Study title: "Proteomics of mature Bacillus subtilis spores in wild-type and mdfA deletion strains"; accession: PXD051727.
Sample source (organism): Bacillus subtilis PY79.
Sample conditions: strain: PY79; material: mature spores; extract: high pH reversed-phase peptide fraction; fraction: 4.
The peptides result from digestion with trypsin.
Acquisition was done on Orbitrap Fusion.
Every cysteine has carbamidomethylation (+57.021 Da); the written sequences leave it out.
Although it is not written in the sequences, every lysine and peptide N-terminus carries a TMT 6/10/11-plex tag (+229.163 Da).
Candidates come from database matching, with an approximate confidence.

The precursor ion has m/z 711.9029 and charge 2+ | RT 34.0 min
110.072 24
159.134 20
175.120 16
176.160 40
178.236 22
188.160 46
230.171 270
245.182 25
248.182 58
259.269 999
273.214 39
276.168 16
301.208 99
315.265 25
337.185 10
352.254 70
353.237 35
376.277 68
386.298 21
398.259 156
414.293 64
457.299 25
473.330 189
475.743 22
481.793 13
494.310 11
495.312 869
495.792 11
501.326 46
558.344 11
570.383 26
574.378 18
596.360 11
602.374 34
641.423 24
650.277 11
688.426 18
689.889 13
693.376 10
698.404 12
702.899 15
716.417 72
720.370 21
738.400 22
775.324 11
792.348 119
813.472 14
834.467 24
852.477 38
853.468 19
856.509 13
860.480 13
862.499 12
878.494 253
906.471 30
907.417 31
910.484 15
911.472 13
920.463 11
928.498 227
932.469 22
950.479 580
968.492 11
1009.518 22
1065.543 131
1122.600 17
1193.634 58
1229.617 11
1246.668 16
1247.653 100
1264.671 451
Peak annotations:
230.171  whole tag
273.214  a1
301.208  b1
376.277  y1
386.298  a2
414.293  b2
473.330  y2
501.326  b3
574.378  a4
602.374  b4
688.426  a5
698.404  b5-H2O
702.899  p-H2O++
716.417  b5
813.472  b6
932.469  b7-H2O
950.479  b7
1009.518  y7
1122.600  y8
Peptide candidates:
* ALSTNPDPK with a sodium ion in place of a proton (+21.982 Da); the site is not settled (very likely, 90%)